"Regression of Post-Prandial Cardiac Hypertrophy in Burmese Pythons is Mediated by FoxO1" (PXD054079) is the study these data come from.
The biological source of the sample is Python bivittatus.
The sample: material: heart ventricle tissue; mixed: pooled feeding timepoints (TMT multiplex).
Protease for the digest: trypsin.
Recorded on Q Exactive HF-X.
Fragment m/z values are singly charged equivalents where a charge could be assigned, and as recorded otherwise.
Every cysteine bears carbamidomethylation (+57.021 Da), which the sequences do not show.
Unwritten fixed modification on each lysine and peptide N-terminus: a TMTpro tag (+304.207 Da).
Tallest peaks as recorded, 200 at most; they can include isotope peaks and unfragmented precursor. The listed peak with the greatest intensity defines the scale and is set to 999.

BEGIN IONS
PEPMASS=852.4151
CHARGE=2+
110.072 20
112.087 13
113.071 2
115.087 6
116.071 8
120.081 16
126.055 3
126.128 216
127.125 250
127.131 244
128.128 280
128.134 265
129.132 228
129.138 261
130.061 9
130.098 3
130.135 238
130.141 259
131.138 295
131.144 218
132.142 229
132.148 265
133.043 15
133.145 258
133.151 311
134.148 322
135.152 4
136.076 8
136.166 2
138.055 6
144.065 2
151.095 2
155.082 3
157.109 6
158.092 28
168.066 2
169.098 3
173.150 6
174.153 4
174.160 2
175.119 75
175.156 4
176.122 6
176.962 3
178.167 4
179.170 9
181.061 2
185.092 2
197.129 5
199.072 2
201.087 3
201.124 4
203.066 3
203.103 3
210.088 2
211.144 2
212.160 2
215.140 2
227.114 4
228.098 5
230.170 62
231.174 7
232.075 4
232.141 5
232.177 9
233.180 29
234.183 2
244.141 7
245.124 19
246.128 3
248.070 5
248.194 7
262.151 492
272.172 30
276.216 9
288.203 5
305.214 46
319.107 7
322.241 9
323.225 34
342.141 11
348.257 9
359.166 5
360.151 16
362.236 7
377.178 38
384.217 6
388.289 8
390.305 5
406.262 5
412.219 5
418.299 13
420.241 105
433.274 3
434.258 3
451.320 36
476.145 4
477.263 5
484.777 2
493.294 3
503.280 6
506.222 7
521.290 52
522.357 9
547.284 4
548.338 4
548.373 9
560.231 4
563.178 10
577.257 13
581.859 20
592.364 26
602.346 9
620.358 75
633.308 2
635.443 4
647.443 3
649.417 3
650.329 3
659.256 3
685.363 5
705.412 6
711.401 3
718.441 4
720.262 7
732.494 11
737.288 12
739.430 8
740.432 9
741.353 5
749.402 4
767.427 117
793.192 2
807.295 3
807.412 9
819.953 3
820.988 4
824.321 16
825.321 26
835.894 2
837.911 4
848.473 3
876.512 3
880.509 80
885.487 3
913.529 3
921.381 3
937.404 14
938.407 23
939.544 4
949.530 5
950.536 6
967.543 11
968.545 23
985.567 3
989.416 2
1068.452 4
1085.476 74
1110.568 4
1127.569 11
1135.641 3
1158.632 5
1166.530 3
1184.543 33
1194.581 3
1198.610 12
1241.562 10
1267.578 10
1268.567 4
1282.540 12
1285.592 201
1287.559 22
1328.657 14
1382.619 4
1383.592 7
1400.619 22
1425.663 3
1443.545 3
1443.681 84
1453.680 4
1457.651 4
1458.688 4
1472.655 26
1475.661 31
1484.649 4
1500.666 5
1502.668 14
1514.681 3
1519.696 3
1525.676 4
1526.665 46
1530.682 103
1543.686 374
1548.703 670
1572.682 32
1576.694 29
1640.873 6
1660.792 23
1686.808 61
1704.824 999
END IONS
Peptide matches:
- DTVFLSCAEDSR	confident, 99%
PTMs: only the fixed ones; Elemental formula: C65[13C]7H115N17[15N]2O26S; Calculated monoisotopic mass: 1702.8157 Da; Precursor error: -0.0 ppm; Intensity explained: 60%; Cleavages seen: 11 of 11; Source protein: Methylosome protein WDR77 (WDR77, A0A9F2Q3V1); Position in protein: 183-194; Taxon: Python bivittatus; Observed mass: 1702.816 Da; Order not fixed by the main ion series: none
Annotation: 175.119 [y1]; 262.151 [y2]; 377.178 [y3]; 506.222 [y4]; 577.257 [y5]; 737.288 [y6]; 824.321 [y7]; 937.404 [y8]; 420.241 [b1]; 521.290 [b2]; 620.358 [b3]; 767.427 [b4]; 880.509 [b5]; 967.543 [b6]; 1127.569 [b7]; 1198.610 [b8]; 157.109 [y1-H2O]; 158.092 [y1-NH3]; 244.141 [y2-H2O]; 245.124 [y2-NH3]; 359.166 [y3-H2O]; 360.151 [y3-NH3]; 560.231 [y5-NH3]; 720.262 [y6-NH3]; 807.295 [y7-NH3]; 503.280 [b2-H2O]; 602.346 [b3-H2O]; 949.530 [b6-H2O]; 493.294 [a2]; 592.364 [a3]; 739.430 [a4]; 939.544 [a6]; 319.107 [internal SCA]; 476.145 [internal CAED]; 112.087 [immonium R-NH3]; 120.081 [immonium F]; 133.043 [immonium C(cam)]; 305.214 [tag ion]; 126.128 [reporter ion]; 127.125 [reporter ion]; 127.131 [reporter ion]; 128.128 [reporter ion]; 128.134 [reporter ion]; 129.132 [reporter ion]; 129.138 [reporter ion]; 130.135 [reporter ion]; 130.141 [reporter ion]; 131.138 [reporter ion]; 131.144 [reporter ion]; 132.142 [reporter ion]; 132.148 [reporter ion]; 133.145 [reporter ion]; 133.151 [reporter ion]; 134.148 [reporter ion]; 135.152 [reporter ion]; 176.122 [y1 13C]; 246.128 [y2-NH3 13C]; 950.536 [b6-H2O 13C]